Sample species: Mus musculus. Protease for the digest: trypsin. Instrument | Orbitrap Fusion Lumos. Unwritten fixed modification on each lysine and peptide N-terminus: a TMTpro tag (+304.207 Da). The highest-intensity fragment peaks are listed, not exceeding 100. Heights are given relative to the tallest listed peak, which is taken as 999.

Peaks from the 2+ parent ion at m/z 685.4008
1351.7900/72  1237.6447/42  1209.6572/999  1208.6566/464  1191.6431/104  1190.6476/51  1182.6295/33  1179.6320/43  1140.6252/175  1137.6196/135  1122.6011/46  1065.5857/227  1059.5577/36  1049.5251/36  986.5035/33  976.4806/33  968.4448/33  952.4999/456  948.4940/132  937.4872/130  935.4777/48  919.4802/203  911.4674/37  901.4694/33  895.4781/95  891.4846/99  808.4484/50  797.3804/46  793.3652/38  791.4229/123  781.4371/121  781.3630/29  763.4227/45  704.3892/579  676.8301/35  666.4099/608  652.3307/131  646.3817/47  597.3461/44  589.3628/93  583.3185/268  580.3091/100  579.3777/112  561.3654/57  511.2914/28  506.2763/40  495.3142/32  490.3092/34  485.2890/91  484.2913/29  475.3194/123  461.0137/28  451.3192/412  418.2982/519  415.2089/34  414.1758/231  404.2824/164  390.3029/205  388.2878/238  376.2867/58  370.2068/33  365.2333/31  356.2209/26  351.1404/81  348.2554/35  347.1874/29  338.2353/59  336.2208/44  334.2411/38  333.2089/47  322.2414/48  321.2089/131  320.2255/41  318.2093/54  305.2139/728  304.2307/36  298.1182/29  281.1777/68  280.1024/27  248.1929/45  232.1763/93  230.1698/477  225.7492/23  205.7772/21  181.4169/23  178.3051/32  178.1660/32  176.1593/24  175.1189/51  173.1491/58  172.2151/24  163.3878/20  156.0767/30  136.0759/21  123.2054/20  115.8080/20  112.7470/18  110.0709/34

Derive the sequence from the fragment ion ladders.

The precursor's neutral mass is 1368.787 Da, given m/z 685.4008 and charge 2+.

The y ladder begins at 19.018 (water plus a proton) and is read from the C-terminus:
y1 451.3192: +432.3014 = K(+304.21)
y2 579.3777: +128.0585 = Q
y3 666.4099: +87.0322 = S
y4 781.4371: +115.0272 = D
y5 895.4781: +114.0410 = N
y6 952.4999: +57.0218 = G
Difference between MH+ and the last y ion: 417.29 = L/I with the terminal +304.21

b series from the N-terminal end, starting value H+ (1.007):
b1 418.2982: +417.2909 = L/I with the terminal +304.21
b2 475.3194: +57.0212 = G
b3 589.3628: +114.0434 = N
b4 704.3892: +115.0264 = D
b5 791.4229: +87.0337 = S
b6 919.4802: +128.0573 = Q
End of the b ladder to MH+ - H2O: 432.30 = K(+304.21)

The peptide comes out as LGNDSQK, calculated mass 1368.786 Da. The masses do not tell L from I, so that choice is not read from the ladders.

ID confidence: 0.99
Annotated peaks: 305.21 intact tag; 390.30 a1; 418.30 b1; 451.32 y1; 475.32 b2; 561.37 a3; 579.38 y2; 589.36 b3; 666.41 y3; 704.39 b4; 763.42 y4-H2O; 781.44 y4; 791.42 b5; 891.48 a6; 895.48 y5; 901.47 b6-H2O; 919.48 b6; 935.48 y6-NH3; 952.50 y6